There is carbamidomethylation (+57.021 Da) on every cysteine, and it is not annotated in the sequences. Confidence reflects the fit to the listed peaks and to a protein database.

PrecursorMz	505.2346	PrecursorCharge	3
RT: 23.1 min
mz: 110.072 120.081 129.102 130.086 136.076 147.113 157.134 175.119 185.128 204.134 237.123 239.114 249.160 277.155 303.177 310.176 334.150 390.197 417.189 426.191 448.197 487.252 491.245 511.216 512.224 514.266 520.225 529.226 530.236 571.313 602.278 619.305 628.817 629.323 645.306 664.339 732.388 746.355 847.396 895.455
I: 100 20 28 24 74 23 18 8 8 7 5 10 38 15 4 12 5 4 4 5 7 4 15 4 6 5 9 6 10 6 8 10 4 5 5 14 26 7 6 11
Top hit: HTYQHTTMGFYK
Conf.: 99%
Chemical formula: C69H96N18O19S; Calculated mass: 1512.6820 Da; Share of listed intensity explained: 61%; Backbone bonds with an ion: 9 of 11; Organism: Myxococcus xanthus
Marked peaks: imm. H 110.072; imm. F 120.081; y1-H2O 129.102; y1-NH3 130.086; imm. Y 136.076; y1 147.113; b2 239.114; y2 310.176; b5++ 334.150; b7-H2O++ 426.191; b4-H2O 512.224; y4 514.266; b9-H2O++ 520.225; b9++ 529.226; b4 530.236; y5 645.306; y6 746.355; y7 847.396

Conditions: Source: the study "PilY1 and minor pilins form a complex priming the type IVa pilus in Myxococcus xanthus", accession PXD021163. Biological source: Myxococcus xanthus DK 1622. Sample conditions: strain: DK1622 derivative. Digestion of the proteins employed trypsin. Acquisition instrument: Q Exactive.